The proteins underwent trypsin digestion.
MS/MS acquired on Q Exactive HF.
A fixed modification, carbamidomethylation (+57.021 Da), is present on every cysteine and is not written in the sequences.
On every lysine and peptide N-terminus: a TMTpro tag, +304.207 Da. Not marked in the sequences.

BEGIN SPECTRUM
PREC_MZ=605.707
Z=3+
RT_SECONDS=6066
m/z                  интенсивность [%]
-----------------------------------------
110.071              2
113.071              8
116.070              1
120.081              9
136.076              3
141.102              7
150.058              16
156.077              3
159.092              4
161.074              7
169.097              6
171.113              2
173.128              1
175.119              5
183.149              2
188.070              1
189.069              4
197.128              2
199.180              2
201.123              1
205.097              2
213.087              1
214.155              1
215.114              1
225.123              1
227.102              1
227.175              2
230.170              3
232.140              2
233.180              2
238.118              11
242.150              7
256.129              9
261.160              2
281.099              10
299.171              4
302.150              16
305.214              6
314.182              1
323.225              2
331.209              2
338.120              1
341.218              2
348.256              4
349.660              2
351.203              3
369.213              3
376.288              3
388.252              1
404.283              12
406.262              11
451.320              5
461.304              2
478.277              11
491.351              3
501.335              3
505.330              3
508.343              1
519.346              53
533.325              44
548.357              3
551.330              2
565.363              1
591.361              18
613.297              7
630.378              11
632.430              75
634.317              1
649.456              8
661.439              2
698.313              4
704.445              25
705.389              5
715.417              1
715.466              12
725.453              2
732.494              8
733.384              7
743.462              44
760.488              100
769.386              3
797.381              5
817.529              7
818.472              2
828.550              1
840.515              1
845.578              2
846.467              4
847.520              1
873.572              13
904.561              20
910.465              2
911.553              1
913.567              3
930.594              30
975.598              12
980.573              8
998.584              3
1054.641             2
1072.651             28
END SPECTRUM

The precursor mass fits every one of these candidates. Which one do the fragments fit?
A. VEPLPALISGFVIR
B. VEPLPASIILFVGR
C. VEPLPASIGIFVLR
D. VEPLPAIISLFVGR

Which one? B, VEPLPASIILFVGR. Count of matched b and y ions: 11 for A, 17 for B, 13 for C and 14 for D.

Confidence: high
Explained peaks:
120.081 → immonium F
175.119 → y1
215.114 → y2-NH3
232.140 → y2
238.118 → int. PAS-H2O
256.129 → int. PAS
305.214 → intact tag
314.182 → y3-NH3
331.209 → y3
369.213 → int. LPAS
376.288 → a1
404.283 → b1
478.277 → y4
505.330 → a2
533.325 → b2
591.361 → y5
630.378 → b3
704.445 → y6
715.466 → a4
725.453 → b4-H2O
743.462 → b4
817.529 → y7
840.515 → b5
904.561 → y8
911.553 → b6
975.598 → y9
980.573 → b7-H2O
998.584 → b7
1054.641 → y10-H2O
1072.651 → y10